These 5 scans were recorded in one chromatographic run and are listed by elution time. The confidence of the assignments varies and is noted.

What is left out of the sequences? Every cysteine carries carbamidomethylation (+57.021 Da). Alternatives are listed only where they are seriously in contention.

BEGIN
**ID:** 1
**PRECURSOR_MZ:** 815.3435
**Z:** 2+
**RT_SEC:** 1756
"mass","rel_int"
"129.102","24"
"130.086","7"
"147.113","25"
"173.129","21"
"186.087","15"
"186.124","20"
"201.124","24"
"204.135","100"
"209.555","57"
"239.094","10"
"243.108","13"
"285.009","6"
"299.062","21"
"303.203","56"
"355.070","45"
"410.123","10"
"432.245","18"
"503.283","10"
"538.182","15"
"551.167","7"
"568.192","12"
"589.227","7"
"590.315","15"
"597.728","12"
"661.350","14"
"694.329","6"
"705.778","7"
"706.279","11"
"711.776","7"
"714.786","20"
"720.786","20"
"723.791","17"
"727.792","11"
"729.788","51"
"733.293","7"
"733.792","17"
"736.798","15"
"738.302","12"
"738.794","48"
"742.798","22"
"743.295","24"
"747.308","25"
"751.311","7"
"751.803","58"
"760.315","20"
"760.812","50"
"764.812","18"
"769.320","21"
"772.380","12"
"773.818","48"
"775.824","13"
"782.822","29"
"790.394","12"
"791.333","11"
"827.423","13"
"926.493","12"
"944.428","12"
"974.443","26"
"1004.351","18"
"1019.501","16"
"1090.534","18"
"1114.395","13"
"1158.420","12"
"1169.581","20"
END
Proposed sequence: no peptide assigned

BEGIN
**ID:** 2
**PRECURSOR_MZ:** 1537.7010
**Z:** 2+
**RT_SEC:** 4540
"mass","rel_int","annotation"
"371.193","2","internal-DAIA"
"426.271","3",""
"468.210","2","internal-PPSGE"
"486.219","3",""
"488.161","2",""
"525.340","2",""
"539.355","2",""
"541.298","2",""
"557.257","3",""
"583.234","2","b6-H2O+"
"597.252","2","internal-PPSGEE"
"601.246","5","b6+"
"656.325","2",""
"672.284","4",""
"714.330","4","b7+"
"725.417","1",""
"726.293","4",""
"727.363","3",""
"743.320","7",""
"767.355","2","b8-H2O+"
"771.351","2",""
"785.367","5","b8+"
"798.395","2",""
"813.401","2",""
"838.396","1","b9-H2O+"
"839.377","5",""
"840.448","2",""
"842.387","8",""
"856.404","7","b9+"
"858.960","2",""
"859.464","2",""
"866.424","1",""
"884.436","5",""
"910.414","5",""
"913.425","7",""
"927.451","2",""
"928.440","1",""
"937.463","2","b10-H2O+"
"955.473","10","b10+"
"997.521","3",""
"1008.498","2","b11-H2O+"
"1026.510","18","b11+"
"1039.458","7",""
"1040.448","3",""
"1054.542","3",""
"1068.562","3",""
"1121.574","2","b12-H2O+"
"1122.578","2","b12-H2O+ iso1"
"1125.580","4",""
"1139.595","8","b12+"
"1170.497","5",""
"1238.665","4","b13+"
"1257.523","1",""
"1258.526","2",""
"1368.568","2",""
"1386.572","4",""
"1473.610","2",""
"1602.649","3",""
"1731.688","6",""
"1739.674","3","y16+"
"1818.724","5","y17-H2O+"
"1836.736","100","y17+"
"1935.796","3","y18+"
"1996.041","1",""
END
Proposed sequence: LDADDAIAAVALVPPSGEEELAEMSESEES, 90%
Precursor error: +2.1 ppm | Backbone bonds with an ion: 9 of 29 | Protein match: DNA gyrase subunit A (gyrA, Q55738)

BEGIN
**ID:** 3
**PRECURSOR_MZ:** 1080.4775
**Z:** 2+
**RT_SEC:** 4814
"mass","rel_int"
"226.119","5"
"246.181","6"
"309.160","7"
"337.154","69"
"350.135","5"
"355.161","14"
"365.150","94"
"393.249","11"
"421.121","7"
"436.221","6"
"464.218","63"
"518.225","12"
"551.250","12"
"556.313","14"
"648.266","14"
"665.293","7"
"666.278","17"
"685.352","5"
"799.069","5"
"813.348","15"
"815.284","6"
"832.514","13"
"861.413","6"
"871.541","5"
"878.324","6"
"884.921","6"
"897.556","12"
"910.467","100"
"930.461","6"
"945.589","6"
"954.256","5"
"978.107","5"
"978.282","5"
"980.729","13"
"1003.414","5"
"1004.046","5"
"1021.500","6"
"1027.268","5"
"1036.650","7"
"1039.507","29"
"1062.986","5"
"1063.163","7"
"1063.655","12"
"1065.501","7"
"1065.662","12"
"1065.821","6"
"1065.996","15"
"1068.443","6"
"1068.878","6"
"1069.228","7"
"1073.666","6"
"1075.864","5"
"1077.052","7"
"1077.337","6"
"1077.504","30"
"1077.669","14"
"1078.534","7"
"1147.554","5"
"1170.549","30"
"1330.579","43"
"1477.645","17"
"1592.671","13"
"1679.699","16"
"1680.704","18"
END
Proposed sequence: no confident match

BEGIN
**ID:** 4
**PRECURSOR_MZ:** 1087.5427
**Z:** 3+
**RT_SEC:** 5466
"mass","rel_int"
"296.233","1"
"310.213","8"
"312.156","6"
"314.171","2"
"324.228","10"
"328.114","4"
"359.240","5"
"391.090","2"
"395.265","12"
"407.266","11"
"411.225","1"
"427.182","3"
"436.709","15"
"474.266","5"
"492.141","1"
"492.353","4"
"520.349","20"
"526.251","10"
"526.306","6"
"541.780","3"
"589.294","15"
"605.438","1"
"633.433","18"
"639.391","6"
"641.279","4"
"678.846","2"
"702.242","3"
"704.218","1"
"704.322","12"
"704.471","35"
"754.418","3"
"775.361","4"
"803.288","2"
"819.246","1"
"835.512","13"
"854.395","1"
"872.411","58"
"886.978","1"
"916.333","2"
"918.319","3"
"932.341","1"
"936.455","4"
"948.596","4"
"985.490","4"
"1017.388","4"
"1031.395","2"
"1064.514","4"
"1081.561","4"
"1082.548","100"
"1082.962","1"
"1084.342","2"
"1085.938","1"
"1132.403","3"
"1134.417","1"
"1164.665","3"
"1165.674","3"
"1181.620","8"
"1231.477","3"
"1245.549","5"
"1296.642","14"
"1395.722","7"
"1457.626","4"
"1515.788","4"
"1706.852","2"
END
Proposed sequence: no reliable match

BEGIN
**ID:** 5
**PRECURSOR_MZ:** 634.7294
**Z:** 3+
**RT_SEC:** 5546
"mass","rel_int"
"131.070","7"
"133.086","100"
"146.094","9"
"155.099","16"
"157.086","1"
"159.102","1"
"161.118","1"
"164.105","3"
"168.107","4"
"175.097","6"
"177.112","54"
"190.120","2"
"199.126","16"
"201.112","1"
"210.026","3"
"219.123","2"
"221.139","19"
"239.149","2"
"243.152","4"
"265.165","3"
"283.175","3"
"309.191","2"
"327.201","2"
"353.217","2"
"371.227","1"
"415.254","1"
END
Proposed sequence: none found

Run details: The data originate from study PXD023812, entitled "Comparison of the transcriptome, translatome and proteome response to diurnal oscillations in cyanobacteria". The sample comes from Synechocystis sp. PCC 6803 substr. GT-I. Conditions of this sample: strain: PCC 6803 substrain GT-I; material: cells; medium: BG-11; setting: turbidostat photobioreactor, artificial day-night light regime, 7% CO2. The peptides result from digestion with trypsin. The mass spectrometer used was Q Exactive HF, with HCD as the fragmentation method.